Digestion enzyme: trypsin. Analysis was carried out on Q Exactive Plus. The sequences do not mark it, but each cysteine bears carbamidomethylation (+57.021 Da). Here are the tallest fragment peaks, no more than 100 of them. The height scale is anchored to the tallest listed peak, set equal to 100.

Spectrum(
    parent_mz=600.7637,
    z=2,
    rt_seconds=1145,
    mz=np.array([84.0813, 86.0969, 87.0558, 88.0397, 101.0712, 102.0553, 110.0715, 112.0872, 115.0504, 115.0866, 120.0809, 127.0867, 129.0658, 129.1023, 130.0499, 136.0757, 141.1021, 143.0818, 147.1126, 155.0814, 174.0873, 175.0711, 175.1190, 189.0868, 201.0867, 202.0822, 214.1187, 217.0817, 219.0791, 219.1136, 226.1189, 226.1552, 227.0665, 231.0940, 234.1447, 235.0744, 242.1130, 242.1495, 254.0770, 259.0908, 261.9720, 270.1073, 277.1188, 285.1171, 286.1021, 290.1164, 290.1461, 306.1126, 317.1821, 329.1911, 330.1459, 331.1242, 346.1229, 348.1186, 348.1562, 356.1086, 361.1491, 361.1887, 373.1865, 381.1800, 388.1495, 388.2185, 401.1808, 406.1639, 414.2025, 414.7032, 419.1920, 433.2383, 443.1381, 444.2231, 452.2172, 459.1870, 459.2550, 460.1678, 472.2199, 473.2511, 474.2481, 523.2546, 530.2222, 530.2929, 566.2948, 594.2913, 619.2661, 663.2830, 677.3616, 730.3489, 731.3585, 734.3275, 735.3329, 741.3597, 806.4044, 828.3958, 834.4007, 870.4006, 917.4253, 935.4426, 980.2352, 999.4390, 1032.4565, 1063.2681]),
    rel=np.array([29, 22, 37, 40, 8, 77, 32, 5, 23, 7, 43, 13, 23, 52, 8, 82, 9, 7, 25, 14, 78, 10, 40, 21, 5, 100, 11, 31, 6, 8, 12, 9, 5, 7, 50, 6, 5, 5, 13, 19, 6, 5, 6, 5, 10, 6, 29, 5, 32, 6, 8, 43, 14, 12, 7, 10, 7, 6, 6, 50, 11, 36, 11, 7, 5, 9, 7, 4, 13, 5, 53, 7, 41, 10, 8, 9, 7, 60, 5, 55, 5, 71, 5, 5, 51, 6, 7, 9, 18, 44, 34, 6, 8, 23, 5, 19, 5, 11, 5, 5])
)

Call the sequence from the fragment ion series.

The uncharged mass of the precursor at m/z 600.7637 (2+) is 1199.513 Da.

From the C-terminus, the y series, with water plus one proton (19.018) as its origin:
y1 147.1126: +128.0948 = K
y2 234.1447: +87.0321 = S
y3 381.1800: +147.0353 = M(+15.99)
y4 452.2172: +71.0372 = A
y5 523.2546: +71.0374 = A
y6 594.2913: +71.0367 = A
y7 741.3597: +147.0684 = F
y8 870.4006: +129.0409 = E
y9 999.4390: +129.0384 = E
Subtracting the last y ion from MH+: 201.08 = a gap that may be N + S (this step gives no order)

b ions: N-terminus first, starting mass one proton (1.007):
b2 202.0822: +201.0749 = a gap that may be N + S (this step gives no order)
b3 331.1242: +129.0420 = E
b4 460.1678: +129.0436 = E

So far the sequence reads [201.0749]EEFAAAM[Oxidation]SK, with masses in place of the unread parts.

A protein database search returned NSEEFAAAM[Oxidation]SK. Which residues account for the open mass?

- NS: calculated 201.075, observed 201.0749
The whole peptide comes to 1199.513 Da, against 1199.513 measured.

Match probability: 99%
Peak annotations:
84.0813 K-NH3 immonium
87.0558 a1
102.0553 E immonium
120.0809 F immonium
129.1023 y1-H2O
147.1126 y1
174.0873 a2
202.0822 b2
214.1187 int AAA
234.1447 y2
290.1164 int AAM[Oxidation]
306.1126 int AM[Oxidation]S
317.1821 y3-CH4SO
330.1459 int EFA-H2O
331.1242 b3
346.1229 int SEE
348.1562 int EFA
361.1887 int FAAA
381.1800 y3
388.1495 int EEF-H2O
388.2185 y4-CH4SO
406.1639 int EEF
419.1920 int EFAA
443.1381 b4-NH3
452.2172 y4
459.2550 y5-CH4SO
460.1678 b4
523.2546 y5
530.2929 y6-CH4SO
594.2913 y6
677.3616 y7-CH4SO
741.3597 y7
806.4044 y8-CH4SO
870.4006 y8
935.4426 y9-CH4SO
999.4390 y9